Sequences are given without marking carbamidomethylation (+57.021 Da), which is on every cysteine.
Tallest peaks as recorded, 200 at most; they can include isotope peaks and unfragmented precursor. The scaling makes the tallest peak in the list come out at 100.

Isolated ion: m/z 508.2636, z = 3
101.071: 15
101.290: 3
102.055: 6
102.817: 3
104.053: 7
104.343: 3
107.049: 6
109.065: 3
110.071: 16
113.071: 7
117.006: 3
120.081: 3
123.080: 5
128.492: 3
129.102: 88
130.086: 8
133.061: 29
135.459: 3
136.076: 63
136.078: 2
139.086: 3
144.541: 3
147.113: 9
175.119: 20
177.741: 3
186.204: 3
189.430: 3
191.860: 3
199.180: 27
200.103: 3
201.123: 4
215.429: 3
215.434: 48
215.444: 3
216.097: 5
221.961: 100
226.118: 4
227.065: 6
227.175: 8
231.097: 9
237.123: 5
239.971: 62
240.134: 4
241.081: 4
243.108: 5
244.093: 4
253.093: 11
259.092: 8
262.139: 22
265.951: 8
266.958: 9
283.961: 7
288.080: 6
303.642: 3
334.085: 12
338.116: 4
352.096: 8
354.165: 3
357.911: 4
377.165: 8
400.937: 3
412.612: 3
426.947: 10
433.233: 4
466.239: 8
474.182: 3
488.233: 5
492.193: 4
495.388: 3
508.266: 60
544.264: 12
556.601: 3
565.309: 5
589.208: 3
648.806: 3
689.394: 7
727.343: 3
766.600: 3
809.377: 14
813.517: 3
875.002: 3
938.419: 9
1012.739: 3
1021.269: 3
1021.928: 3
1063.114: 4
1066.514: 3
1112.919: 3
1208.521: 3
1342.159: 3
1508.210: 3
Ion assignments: 101.07 Imm-Q, 102.06 Imm-E, 136.08 Imm-Y, 175.12 y1, 199.18 a2, 227.18 b2, 466.24 y3, 508.27 p^3, 565.31 y4, 648.81 y10^2, 809.38 y6, 938.42 y7, 1066.51 y8
Candidate peptides: {"IITEKEDEVYQR": "high"}
PTMs: none
Molecular formula: C66H107N17O24
Monoisotopic mass: 1521.7675 Da
Matched intensity: 26%
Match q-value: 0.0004
Source protein: Ferredoxin (petF, P73388)
Residues: 89-100
Organism: Synechocystis sp.
Precursor neutral mass: 1521.769 Da

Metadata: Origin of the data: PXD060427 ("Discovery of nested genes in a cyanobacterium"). In terms of species, the sample is from Synechocystis sp. PCC 6803. The study combined ribosome profiling and deep proteomics to identify nested genes in the cyanobacterium Synechocystis sp. PCC 6803. FLAG-tagged proteins, including nested-gene products and their host-gene products, with sfGFP-FLAG as control, were expressed from a rhamnose-inducible plasmid and subjected to anti-FLAG co-immunoprecipitation in triplicate. Sample details: strain: PCC 6803; material: cells; genotype: wild type with plasmid pVZ322S expressing Chr1_116115-3xFLAG; treatment: bait: Chr1_116115-3xFLAG; time: 24 h after rhamnose induction; medium: CD medium (high-density cultivation); extract: anti-FLAG co-immunoprecipitation eluate. Enzyme: trypsin. Instrument = Q Exactive HF. Note that fragments of known charge are reported as if singly charged.